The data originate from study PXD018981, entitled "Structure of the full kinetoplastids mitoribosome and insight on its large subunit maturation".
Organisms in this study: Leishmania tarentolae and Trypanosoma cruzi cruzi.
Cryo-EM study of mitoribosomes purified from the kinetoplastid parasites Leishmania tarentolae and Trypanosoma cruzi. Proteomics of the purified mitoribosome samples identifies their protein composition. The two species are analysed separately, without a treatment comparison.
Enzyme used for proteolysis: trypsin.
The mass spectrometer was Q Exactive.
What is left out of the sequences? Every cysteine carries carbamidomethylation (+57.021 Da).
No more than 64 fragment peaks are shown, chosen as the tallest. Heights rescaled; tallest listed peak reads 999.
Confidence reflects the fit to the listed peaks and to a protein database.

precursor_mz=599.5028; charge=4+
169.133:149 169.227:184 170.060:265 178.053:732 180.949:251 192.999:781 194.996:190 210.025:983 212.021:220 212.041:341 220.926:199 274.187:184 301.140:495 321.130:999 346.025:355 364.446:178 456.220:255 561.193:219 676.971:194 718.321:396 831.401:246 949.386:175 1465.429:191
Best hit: DRDMYHCYYPYLFDHGDK, weak
Precursor neutral mass: 2393.982 Da
Ions assigned:
718.321: y6
456.220: y4
831.401: y7